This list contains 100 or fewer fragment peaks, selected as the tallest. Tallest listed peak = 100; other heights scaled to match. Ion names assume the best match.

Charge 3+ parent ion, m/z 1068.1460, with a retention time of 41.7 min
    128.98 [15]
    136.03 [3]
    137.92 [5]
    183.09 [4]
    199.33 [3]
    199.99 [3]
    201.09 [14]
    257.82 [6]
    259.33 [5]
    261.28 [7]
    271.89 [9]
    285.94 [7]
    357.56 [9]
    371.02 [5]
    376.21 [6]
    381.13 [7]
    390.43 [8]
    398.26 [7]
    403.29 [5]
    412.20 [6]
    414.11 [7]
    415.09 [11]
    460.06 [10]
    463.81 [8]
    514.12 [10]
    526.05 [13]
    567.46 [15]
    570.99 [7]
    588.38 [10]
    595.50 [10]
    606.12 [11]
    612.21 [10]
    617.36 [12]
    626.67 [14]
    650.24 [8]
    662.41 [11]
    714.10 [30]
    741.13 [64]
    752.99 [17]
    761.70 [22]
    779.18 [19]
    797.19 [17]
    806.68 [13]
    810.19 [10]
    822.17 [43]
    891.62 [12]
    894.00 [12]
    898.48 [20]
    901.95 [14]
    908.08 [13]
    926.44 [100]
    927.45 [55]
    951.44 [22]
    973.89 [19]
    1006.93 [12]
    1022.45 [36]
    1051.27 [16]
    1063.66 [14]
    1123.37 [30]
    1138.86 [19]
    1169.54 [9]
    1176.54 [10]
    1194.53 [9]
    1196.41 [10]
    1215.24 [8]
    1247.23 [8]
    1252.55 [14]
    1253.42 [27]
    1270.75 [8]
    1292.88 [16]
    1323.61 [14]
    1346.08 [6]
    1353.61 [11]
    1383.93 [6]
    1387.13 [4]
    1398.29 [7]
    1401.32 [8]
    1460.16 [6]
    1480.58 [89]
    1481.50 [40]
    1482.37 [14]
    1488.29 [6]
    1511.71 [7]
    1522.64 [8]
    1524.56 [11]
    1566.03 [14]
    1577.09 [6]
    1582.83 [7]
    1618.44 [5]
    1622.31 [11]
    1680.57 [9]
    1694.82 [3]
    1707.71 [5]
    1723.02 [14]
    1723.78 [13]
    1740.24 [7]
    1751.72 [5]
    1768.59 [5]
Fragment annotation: nothing assigned
Potential peptides: unidentified
Measured neutral mass: 3201.416 Da

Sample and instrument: Sampled organism(s): Xenopus laevis. Conditions of this sample: material: egg extract; extract: biotinylated H3.3 N-terminal tail peptide pull-down, streptavidin beads. Cleavage enzyme: trypsin. Measured on Orbitrap Fusion (HCD). The fragment scans are low resolution (about ±0.5 m/z).